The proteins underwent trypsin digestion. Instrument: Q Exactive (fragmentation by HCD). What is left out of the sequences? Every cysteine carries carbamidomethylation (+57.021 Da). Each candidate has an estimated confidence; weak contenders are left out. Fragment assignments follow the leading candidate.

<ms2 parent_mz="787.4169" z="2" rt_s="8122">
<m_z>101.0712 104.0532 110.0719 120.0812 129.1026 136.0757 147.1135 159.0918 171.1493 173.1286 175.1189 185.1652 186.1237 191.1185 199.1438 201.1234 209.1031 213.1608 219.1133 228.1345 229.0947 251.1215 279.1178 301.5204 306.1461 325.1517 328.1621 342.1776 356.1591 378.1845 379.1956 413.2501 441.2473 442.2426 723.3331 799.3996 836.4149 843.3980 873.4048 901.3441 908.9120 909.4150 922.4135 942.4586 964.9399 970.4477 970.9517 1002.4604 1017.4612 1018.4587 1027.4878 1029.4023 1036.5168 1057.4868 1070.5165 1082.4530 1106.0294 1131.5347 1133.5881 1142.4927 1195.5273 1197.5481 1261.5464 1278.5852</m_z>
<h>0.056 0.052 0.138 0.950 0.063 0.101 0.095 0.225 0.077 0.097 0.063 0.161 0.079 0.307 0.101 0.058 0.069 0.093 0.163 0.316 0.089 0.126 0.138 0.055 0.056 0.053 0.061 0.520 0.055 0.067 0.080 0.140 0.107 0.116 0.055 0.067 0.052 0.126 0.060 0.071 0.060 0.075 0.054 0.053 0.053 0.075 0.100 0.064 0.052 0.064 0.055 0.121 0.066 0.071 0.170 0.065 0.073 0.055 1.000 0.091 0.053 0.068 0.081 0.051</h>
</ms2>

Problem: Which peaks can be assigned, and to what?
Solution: 147.1135 = y1, 723.3331 = y6, 836.4149 = y7, 1133.5881 = y10, 228.1345 = b2, 342.1776 = b3, 441.2473 = b4, 129.1026 = y1-H2O, 325.1517 = b3-NH3, 413.2501 = a4, 328.1621 = internal-NNV

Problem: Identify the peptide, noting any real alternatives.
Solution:
1. INNVPSLLCEVSTK: 99%

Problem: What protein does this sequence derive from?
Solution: p21-activated protein kinase-interacting protein 1-like (PAK1IP1, Q5ZKU8, Gallus gallus), residues 274 to 287.

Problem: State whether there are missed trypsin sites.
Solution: No, none.